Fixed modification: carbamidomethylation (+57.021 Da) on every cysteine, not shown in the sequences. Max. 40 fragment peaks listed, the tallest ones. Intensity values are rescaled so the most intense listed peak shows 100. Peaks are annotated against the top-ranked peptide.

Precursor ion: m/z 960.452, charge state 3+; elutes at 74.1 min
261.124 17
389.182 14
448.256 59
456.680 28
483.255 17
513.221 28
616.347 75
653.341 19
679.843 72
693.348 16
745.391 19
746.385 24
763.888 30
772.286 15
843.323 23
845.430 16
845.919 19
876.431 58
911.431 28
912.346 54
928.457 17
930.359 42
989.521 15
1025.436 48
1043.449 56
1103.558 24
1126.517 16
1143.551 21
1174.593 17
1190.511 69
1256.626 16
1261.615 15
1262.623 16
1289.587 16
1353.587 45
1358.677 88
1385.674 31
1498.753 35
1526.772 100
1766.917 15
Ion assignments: 448.256 y(4), 616.347 y(6) +PA, 745.391 y(7) +E, 876.431 y(8) +M, 989.521 y(9) +I, 1103.558 y(10) +N, 1174.593 y(11) +A, 1261.615 y(12) +S, 1358.677 y(13) +P, 679.843 y(13)(2+), 1526.772 y(15) +PA, 763.888 y(15)(2+), 845.430 y(16)(2+) +Y, 772.286 b(6), 843.323 b(7) +A, 930.359 b(8) +S, 1043.449 b(9) +I, 1190.511 b(10) +F, 1353.587 b(11) +Y, 912.346 b(8)-18, 456.680 b(8)-18(2+), 1025.436 b(9)-18, 513.221 b(9)-18(2+), 1126.517 b(10)-64, 1289.587 b(11)-64, 261.124 internal-YP, 483.255 internal-PSANI, 1262.623 y(12)+i
Ranked matches:
  M[+15.9949]HTEQEASIFYPAPSANIMEPAPGFK (98%)
Modifications: oxidation on M1; Calculated monoisotopic mass: 2878.3306 Da; Intensity explained: 81%; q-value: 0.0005; Stretches of unproven order: M1-E6, P12-A13, P21-A22, P23-K26

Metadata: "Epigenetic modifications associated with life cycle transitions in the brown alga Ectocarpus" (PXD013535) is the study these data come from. Derived from Ectocarpus siliculosus. Sample conditions: strain: Ec32; material: histones from isolated nuclei; extract: acid-extracted histones, SDS-PAGE gel band, protease digest. Protease for the digest: trypsin. Acquisition details: instrument Q Exactive HF-X, fragmentation HCD.